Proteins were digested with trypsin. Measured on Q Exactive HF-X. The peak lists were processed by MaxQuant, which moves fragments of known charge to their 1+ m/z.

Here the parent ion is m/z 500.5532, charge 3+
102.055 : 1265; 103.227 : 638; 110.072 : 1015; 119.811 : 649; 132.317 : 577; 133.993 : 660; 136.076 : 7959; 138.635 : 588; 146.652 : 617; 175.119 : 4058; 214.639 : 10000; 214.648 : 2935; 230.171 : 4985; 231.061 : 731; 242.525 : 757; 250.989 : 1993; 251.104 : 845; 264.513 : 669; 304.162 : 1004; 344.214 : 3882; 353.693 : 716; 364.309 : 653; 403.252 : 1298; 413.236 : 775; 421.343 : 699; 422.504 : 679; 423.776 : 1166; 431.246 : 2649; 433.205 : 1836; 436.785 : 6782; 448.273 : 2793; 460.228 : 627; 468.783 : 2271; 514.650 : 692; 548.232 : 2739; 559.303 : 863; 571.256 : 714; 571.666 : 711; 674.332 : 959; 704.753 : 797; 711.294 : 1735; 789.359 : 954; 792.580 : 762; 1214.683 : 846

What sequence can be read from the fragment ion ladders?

Precursor: m/z 500.5532; charge: 3+; neutral mass: 1498.638 Da.

The y-ion series, read from the C-terminus, with a start of 19.018 (water plus a proton):
y1 175.119: +156.101 = R
y2 304.162: +129.043 = E
y3 433.205: +129.043 = E
y4 548.232: +115.027 = D
y5 711.294: +163.062 = Y
From the last y ion to the intact peptide (MH+): 788.35 = a gap, not read here

b series (read from the N-terminus; start 1.007, a proton):
b1 344.214: +343.207 = N with the terminal +229.16
b2 431.246: +87.032 = S
b3 559.303: +128.057 = Q
b4 674.332: +115.029 = D
b5 789.359: +115.027 = D

Calculated mass 1498.637 Da; matched peptide [TMT6plex]-NSQDDYDEER.

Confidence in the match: very high, 99%
Assignments: {"y1": 175.119, "y2": 304.162, "y3": 433.205, "y4": 548.232, "y5": 711.294, "b1": 344.214, "b2": 431.246, "b3": 559.303, "b4": 674.332, "b5": 789.359, "b2-H2O": 413.236, "a2": 403.252, "Imm-E": 102.055, "Imm-Y": 136.076, "tag ion": 230.171}